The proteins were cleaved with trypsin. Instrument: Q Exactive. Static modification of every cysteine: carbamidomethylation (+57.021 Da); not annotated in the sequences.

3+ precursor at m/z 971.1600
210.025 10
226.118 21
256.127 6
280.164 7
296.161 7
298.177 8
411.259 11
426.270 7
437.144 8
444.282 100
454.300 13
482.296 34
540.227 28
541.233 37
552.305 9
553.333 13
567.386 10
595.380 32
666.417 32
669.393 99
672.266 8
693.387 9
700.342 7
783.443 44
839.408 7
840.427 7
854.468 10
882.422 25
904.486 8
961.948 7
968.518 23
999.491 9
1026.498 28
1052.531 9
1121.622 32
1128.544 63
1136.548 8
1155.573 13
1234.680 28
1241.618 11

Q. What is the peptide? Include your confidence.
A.
- APSLIIAPDGSVLFECICNANPQPTVK	99%

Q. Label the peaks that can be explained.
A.
internal PQ 226.118
b3 256.127
internal PSL-H2O 280.164
internal PSL 298.177
internal PSLI 411.259
y4-H2O 426.270
y4 444.282
a5 454.300
b5 482.296
a6 567.386
b6 595.380
b7 666.417
y6 669.393
y7 783.443
y8 854.468
y9 968.518
b12 1121.622
y10 1128.544
b13 1234.680
y11 1241.618

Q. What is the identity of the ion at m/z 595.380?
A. m/z 595.380 represents b6, namely the first 6 residues (APSLII), charge 1+.

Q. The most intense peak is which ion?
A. The peak at m/z 444.282 is the ion y4, which here means the last 4 residues (PTVK), charge 1+.